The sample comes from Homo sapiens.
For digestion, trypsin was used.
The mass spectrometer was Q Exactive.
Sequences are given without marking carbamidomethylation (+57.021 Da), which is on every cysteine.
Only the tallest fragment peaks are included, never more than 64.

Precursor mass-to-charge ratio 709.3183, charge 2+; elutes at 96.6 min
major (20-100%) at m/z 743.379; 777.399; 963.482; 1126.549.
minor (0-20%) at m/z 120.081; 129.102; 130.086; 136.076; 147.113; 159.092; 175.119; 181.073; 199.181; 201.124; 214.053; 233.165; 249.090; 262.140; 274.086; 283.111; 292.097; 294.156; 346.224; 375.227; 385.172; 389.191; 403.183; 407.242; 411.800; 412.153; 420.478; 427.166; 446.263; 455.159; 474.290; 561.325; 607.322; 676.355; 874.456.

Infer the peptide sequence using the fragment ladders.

Precursor: m/z 709.3183; charge: 2+; neutral mass: 1416.622 Da.

The y ladder begins at 19.018 (water plus a proton) and is read from the C-terminus:
y1 147.113: +128.095 = K
y2 262.140: +115.027 = D
y3 375.227: +113.087 = L/I
y4 474.290: +99.063 = V
y5 561.325: +87.035 = S
y6 676.355: +115.030 = D
y7 777.399: +101.044 = T
y8 963.482: +186.083 = W
y9 1126.549: +163.067 = Y
From the last y ion to the whole peptide (MH+): 291.08 = a gap that could be C(+57.02) + M

b series, read from the N-terminus, starting from a proton (1.007):
b2 292.097: +291.090 = a gap that could be C(+57.02) + M
b3 455.159: +163.062 = Y

These steps get as far as [gap 291.090]YWTDSVLDK, leaving the gaps open. Each L may be isoleucine.

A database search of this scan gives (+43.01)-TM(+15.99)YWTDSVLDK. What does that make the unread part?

291.090: (+43.01)-TM(+15.99), 291.089 by calculation
Total: 1416.623 Da calculated, 1416.622 Da from the precursor.

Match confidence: fairly high
What each peak is: y1 +K at 147.113, y2 +D at 262.140, y3 +L at 375.227, y4 +V at 474.290, y5 +S at 561.325, y6 +D at 676.355, y7 +T at 777.399, y8 +W at 963.482, y9 +Y at 1126.549, b2 +(+43.01)-TM(+15.99) at 292.097, b3 +Y at 455.159, y1-H2O at 129.102, y1-NH3 at 130.086, b2-H2O at 274.086, a3 at 427.166, internal-TDSV at 403.183, imm(Y) at 136.076, imm(W) at 159.092